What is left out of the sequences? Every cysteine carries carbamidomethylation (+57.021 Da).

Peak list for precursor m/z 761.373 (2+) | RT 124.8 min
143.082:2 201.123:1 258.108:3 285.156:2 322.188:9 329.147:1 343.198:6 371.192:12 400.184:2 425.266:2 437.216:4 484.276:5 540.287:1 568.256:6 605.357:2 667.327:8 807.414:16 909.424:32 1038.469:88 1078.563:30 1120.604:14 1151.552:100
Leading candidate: (carb)-VDIIENQVMDFR [fairly confident, 90%]
Share of listed intensity explained: 79%; Source protein: Glutathione S-transferase Mu 3 (GSTM3, P21266); Taxon: Homo sapiens; Measured neutral mass: 1520.731 Da; Order not fixed by the main ion series: N6-Q7, F11-R12
Ion assignments:
143.082: b1
258.108: b2
322.188: y2
343.198: a3
371.192: b3
437.216: y3
484.276: b4
568.256: y4
667.327: y5
909.424: y7
1038.469: y8
1151.552: y9

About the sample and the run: Sample species: Homo sapiens. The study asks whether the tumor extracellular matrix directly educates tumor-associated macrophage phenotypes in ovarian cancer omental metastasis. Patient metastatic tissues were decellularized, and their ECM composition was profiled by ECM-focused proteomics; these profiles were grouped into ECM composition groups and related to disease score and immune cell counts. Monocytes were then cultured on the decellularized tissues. Decellularized tissue sections; ECM enriched, solubilized in 8 M urea, reduced, alkylated, Lys-C and trypsin digested; label-free nanoUPLC-MS/MS (Orbitrap), Mascot search. Proteolysis was carried out with trypsin. The mass spectrometer was Q Exactive.